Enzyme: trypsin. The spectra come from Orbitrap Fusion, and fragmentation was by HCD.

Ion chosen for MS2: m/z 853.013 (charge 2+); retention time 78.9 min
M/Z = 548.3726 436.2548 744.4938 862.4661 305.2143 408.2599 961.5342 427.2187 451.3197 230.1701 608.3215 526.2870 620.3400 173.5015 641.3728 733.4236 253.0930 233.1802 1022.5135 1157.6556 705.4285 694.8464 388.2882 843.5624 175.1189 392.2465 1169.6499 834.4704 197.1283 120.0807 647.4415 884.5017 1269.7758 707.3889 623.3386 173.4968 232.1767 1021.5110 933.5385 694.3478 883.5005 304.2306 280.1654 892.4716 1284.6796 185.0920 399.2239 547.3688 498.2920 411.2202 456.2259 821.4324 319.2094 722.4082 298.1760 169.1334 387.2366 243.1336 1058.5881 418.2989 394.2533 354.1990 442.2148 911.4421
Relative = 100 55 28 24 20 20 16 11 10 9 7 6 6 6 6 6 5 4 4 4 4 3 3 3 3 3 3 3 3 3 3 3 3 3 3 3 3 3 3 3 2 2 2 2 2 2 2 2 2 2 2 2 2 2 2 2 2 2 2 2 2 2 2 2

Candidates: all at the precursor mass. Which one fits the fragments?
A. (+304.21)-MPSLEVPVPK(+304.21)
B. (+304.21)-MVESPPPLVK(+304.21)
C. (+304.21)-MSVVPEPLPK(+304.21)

Answer: A

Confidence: near certain, 99%
Labelled peaks: 169.1334 -> internal VP-CO, 185.0920 -> internal PS, 197.1283 -> internal VP, 243.1336 -> internal LE, 280.1654 -> internal PSL-H2O, 298.1760 -> internal PSL, 305.2143 -> whole tag, 408.2599 -> a1, 427.2187 -> internal PSLE, 436.2548 -> b1, 451.3197 -> y1, 526.2870 -> internal PSLEV, 548.3726 -> y2, 620.3400 -> b3, 623.3386 -> internal PSLEVP, 647.4415 -> y3, 705.4285 -> a4, 733.4236 -> b4, 744.4938 -> y4, 834.4704 -> a5, 843.5624 -> y5, 862.4661 -> b5, 933.5385 -> a6, 961.5342 -> b6, 1058.5881 -> b7, 1157.6556 -> b8, 1269.7758 -> y9